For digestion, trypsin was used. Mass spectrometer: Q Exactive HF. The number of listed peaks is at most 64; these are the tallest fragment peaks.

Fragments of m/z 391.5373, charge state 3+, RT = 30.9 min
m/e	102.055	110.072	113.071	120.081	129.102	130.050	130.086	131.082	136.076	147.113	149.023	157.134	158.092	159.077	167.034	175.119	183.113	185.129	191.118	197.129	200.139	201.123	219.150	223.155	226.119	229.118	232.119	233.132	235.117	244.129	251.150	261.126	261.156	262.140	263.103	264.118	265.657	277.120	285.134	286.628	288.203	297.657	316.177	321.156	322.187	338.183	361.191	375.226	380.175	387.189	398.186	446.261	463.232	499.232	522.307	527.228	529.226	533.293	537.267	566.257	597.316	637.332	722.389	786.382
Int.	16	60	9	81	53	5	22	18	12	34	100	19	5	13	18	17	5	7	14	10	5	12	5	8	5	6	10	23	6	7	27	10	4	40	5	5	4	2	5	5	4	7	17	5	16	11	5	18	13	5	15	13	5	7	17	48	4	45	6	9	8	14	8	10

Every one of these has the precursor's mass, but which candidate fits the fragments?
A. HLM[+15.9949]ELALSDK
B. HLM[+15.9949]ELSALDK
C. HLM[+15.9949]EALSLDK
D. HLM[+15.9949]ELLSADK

Option: B; peptide: HLM[+15.9949]ELSALDK.

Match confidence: 0.99
Annotation:
mz,ion
110.072,imm. H
129.102,y1-H2O+
527.228,b4+
533.293,y5+
262.140,y2+
147.113,y1+
251.150,b2+
130.086,y1-NH3+
375.226,y3+
102.055,imm. E
398.186,b3+
380.175,b3-H2O+
446.261,y4+
223.155,a2+
499.232,a4+
244.129,y2-H2O+
463.232,b4-CH4SO+
387.189,int(SALD)
264.118,b4++